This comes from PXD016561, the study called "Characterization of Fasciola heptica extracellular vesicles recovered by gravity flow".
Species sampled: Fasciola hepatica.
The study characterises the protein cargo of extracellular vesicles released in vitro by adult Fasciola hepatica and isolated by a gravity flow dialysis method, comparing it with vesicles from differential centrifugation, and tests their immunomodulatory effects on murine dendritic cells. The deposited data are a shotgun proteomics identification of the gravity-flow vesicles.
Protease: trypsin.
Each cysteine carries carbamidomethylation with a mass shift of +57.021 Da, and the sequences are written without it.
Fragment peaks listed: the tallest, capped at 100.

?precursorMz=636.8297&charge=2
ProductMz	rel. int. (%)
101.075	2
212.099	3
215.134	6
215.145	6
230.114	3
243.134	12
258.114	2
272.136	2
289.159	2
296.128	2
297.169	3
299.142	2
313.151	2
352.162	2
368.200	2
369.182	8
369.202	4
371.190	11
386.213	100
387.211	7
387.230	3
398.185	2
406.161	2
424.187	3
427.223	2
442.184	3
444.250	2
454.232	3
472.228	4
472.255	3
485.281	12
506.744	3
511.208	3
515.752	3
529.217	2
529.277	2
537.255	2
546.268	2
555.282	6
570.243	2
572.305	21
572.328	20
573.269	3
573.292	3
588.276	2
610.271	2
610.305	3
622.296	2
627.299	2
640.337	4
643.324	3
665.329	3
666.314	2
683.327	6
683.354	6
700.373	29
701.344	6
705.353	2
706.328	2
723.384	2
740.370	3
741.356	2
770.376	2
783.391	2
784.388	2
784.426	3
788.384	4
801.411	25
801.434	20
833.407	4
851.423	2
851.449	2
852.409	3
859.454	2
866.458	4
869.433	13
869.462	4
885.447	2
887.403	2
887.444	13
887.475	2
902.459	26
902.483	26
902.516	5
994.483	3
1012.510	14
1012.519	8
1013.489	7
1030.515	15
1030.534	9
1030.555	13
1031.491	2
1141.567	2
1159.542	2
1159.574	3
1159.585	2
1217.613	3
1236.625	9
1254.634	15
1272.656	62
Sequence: LEQTTQSVPNR
How sure: secure, 99%
Modifications: none
Molecular formula: C52H89N17O20
Error: -1.7 ppm
Share of listed intensity explained: 58%
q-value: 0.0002
Order not fixed by the main ion series: N10-R11
Marked peaks:
int QT 230.114
b(2) 243.134
y(2)-NH3 272.136
y(2) 289.159
y(3)-H2O 368.200
y(3)-NH3 369.182
b(3) 371.190
y(3) 386.213
b(4)-H2O 454.232
y(4) 485.281
b(5)-H2O 555.282
y(5) 572.305
b(5) 573.292
b(6)-H2O 683.327
y(6)-NH3 683.354
y(6) 700.373
b(6) 701.344
b(7)-H2O 770.376
y(7)-NH3 784.388
b(7) 788.384
y(7) 801.411
a(8) 859.454
b(8)-H2O 869.433
y(8)-NH3 885.447
b(8) 887.444
y(8) 902.459
y(9)-H2O 1012.519
y(9)-NH3 1013.489
y(9) 1030.534
y(10)-H2O 1141.567
y(10) 1159.574
precursor 1272.656